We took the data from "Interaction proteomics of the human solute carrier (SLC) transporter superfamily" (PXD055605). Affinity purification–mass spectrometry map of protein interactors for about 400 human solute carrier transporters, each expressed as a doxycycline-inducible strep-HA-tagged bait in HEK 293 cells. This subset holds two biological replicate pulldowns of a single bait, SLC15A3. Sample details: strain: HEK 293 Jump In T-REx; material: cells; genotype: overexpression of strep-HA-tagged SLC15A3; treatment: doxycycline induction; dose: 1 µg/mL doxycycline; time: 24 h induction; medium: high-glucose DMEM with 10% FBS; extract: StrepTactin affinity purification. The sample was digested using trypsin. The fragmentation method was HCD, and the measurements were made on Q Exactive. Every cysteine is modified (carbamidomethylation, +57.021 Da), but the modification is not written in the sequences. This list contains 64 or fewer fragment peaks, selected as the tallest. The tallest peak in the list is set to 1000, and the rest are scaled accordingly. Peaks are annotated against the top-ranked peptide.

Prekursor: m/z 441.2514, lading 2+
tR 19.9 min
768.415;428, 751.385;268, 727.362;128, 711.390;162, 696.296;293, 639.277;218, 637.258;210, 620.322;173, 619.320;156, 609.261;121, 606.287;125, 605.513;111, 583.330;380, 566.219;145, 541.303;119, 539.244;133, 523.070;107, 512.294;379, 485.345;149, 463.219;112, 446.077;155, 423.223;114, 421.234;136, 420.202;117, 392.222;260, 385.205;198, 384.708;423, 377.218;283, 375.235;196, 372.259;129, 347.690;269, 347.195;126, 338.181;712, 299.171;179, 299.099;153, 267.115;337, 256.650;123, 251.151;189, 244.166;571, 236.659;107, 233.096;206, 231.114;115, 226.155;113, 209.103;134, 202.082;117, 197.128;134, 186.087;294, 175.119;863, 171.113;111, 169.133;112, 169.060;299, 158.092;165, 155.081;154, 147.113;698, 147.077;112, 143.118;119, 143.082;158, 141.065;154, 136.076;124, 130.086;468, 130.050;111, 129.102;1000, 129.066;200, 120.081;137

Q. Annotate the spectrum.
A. {"175.119": "y1", "375.235": "y3", "512.294": "y4", "256.650": "y4++", "583.330": "y5", "711.390": "y6", "768.415": "y7", "384.708": "y7++", "171.113": "b2", "299.171": "b3", "158.092": "y1-NH3", "347.195": "y6-H2O++", "751.385": "y7-NH3", "143.118": "a2", "338.181": "internal HTV"}

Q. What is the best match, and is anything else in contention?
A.
- IGQAHTVR | 99%

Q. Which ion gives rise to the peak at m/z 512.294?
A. m/z 512.294 = y4; the last 4 residues (HTVR), charge 1+.